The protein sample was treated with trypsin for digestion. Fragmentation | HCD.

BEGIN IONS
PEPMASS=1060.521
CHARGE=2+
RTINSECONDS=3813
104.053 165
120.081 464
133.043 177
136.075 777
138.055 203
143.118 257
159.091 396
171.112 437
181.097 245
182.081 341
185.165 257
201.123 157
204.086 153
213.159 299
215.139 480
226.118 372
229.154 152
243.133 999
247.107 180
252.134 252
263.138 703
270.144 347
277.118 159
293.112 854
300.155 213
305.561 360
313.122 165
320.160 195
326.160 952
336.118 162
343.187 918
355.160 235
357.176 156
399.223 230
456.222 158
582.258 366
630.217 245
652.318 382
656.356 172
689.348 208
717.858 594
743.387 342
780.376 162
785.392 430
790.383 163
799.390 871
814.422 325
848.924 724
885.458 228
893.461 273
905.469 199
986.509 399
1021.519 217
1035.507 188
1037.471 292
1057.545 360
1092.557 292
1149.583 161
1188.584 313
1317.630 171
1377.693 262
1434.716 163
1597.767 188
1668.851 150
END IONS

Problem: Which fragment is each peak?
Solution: 182.08 y1 +Y, 343.19 b2 +WR, 652.32 b5 +PPD, 780.38 b6 +Q, 893.46 b7 +I, 1021.52 b9 +GA, 1092.56 b10 +A, 1149.58 b11 +G, 1377.69 b13 +LD, 689.35 b13²⁺, 1434.72 b14 +G, 717.86 b14²⁺, 1597.77 b15 +Y, 799.39 b15²⁺, 848.92 b16²⁺ +V, 905.47 b17²⁺ +L, 293.11 y2-H2O, 326.16 b2-NH3, 790.38 b15-H2O²⁺, 143.12 internal-IG-CO, 171.11 internal-IG, 185.17 internal-VL-CO, 213.16 internal-VL, 215.14 internal-LE-CO, 243.13 internal-LE, 263.14 internal-YV, 320.16 internal-GYV, 336.12 internal-DGY, 357.18 internal-DQI, 136.08 imm Y, 159.09 imm W

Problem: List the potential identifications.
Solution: WRPPDQIGAAGLDGYVLEY
Confidence in the match: confident, 99%

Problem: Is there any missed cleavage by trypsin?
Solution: The peptide contains none.

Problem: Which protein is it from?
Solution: Myosin-binding protein C, slow-type (Mybpc1, A0A571BEN1), residues 725 to 743.